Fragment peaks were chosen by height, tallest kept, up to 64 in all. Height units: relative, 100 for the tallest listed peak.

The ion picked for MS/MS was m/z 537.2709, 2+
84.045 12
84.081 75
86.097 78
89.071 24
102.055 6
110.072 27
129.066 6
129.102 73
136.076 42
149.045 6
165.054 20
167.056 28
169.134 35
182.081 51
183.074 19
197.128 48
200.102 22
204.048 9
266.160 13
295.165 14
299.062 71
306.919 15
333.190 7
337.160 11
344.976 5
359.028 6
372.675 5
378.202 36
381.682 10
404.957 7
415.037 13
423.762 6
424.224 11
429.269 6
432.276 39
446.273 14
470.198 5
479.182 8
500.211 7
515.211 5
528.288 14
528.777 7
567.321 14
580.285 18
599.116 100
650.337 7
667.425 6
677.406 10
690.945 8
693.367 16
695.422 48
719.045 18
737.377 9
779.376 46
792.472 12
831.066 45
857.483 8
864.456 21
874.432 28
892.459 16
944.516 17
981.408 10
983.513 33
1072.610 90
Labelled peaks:
m/z 182.081: y(1) +Y
m/z 295.165: y(2) +L
m/z 737.377: y(6)
m/z 874.432: y(7) +H
m/z 200.102: b(2) +AQ
m/z 337.160: b(3) +H
m/z 650.337: b(6) +KGQ
m/z 779.376: b(7) +E
m/z 892.459: b(8) +L
m/z 183.074: b(2)-NH3
m/z 381.682: b(7)-NH3^2
m/z 84.045: Imm-E-H2O
m/z 84.081: Imm-K-NH3
m/z 86.097: Imm-L/I
m/z 102.055: Imm-E
m/z 110.072: Imm-H
m/z 136.076: Imm-Y
Suggested sequence: AQHKGQELY (0.99)
Modified residues: none
Chemical formula: C47H72N14O15
Precursor error: -2.7 ppm
Cleavages seen: 5 of 8
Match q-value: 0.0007
Precursor neutral mass: 1072.527 Da
Order not shown by the fragments: A1-Q2, K4-Q6
Likely interfering peptide: KSKITHPVY, 2+, precursor 536.81. Ions: y(3) 378.202, b(7) 792.472, y(7) 857.483, y(8) 944.516

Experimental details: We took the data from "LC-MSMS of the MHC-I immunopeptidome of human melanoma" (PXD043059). The analysed material came from Homo sapiens. Data were acquired on peptides that had not been treated with a protease. The instrument was orbitrap.